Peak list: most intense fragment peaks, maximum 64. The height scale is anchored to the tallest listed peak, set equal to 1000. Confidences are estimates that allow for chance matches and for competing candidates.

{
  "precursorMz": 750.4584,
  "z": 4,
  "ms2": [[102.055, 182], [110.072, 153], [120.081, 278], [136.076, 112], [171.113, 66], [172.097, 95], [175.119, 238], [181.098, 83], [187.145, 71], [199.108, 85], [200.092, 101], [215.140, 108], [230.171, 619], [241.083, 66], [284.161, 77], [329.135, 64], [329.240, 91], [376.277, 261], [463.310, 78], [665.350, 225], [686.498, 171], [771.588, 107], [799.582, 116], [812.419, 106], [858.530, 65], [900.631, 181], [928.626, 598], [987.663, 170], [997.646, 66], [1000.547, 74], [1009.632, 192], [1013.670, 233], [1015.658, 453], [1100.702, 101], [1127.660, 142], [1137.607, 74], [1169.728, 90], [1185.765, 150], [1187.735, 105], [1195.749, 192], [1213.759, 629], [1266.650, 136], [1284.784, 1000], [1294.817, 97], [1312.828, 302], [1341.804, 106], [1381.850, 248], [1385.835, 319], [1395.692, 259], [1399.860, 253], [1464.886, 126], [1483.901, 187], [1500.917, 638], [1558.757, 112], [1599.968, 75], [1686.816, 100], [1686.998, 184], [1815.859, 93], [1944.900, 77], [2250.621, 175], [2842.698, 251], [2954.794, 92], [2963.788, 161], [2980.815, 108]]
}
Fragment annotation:
ion	m/z
y1 +R	175.119
y7	1013.670
y8 +S	1100.702
y9 +S	1187.735
y10 +P	1284.784
y11 +T	1385.835
y13 +TL	1599.968
y14 +S	1686.998
b1 +[+229.1629]-V	329.240
b2 +K[+229.1629]	686.498
b3 +L	799.582
b4 +E	928.626
b5 +S	1015.658
b7 +PT	1213.759
b8 +V	1312.828
b9 +S	1399.860
b10 +T	1500.917
y9-H2O	1169.728
b5-H2O	997.646
b7-H2O	1195.749
b8-H2O	1294.817
b9-H2O	1381.850
a3	771.588
a4	900.631
a5	987.663
a7	1185.765
int. PT-CO	171.113
int. PT-H2O	181.098
int. TL-CO	187.145
int. PT	199.108
int. TL	215.140
immonium E	102.055
whole tag	230.171
Best hit: [+229.1629]-VK[+229.1629]LESPTVSTLTPSSPGK[+229.1629]LLTR
Confidence: high
Formula: C126[13C]12H239N30[15N]3O39
Calculated mass: 2997.8047 Da
Precursor mass error: -0.1 ppm
Share of listed intensity explained: 66%
Bonds covered: 15 of 21
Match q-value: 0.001
Protein match: Pyrroline-5-carboxylate reductase 2 (PYCR2, Q96C36)
Position in protein: 290-311

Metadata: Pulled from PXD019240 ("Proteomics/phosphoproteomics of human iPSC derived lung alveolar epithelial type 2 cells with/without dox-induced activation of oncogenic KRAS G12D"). Source species: Homo sapiens. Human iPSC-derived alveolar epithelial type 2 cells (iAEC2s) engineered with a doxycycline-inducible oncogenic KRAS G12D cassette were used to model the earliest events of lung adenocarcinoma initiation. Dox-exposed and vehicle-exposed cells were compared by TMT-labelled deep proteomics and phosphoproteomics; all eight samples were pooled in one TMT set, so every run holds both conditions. The sample was digested using trypsin. What were the spectra measured on? Q Exactive HF-X. The peak lists were processed by MaxQuant, which moves fragments of known charge to their 1+ m/z.